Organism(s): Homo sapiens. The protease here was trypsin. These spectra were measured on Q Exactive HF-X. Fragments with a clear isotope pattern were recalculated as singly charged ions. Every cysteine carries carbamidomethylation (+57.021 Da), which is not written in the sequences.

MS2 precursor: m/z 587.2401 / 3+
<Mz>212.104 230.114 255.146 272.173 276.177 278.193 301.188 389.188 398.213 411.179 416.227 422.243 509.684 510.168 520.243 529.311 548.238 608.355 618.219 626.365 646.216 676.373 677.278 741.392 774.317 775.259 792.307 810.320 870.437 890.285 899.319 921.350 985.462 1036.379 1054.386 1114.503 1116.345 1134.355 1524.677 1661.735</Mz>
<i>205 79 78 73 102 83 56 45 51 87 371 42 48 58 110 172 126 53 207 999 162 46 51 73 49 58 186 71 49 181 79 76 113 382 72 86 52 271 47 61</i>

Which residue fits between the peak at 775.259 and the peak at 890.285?
A residue mass of 115.027, that of aspartate (D), matches the observed gap of 115.026.

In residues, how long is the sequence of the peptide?
15 amino acid residues.

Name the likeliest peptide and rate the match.
HGS[Phospho]FHEDEDPIGSPR (almost certain)

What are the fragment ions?
272.17  y2
416.23  y4
529.31  y5
626.37  y6
741.39  y7
870.44  y8
985.46  y9
1114.50  y10
646.22  b5
775.26  b6
890.29  b7
510.17  b8²⁺
1134.36  b9
255.15  y2-NH3
398.21  y4-H2O
608.36  y6-H2O
774.32  y13-H2O²⁺
1524.68  y14-H3PO4
411.18  b4-H3PO4
548.24  b5-H3PO4
677.28  b6-H3PO4
792.31  b7-H3PO4
921.35  b8-H3PO4
1036.38  b9-H3PO4
1116.35  b9-H2O
618.22  a5

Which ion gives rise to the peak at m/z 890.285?
Ion b7 is the peak at m/z 890.285: the first 7 residues (HGSFHED), charge 1+.